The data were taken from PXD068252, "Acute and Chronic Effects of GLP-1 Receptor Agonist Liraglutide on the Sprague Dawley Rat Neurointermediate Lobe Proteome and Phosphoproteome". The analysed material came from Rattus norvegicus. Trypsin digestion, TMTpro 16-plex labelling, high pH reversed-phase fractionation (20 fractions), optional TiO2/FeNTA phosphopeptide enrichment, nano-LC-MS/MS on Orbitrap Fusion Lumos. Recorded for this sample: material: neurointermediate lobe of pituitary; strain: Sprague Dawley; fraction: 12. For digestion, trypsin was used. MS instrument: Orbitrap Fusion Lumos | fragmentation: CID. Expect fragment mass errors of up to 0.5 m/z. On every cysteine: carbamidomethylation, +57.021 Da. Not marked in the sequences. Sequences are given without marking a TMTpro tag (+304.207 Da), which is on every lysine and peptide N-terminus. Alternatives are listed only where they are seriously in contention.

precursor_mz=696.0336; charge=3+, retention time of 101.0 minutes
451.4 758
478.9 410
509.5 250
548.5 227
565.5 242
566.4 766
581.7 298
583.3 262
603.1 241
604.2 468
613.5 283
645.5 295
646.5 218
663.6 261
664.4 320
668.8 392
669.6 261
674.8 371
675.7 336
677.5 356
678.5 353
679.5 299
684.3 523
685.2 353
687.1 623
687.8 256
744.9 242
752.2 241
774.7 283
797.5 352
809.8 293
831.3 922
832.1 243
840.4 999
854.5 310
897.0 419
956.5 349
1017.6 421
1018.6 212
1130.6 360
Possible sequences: {"TIFMGYLNM(+15.99)EDK": 0.99}
Elemental formula: C81[13C]14H150N16[15N]4O27S2
Mass error: +0.9 ppm
Cleavages seen: 6 of 11
Protein match: Long-chain-fatty-acid--CoA ligase ACSBG1 (Acsbg1, Q924N5)
Measured neutral mass: 2085.079 Da
Assigned peaks: 451.4 is y1; 478.9 is y5^2; 509.5 is b6^2; 566.4 is y2; 645.5 is y8^2; 752.2 is b10-18^2; 797.5 is b4; 854.5 is b5; 956.5 is y5; 1017.6 is b6; 1018.6 is b6 iso1; 1130.6 is b7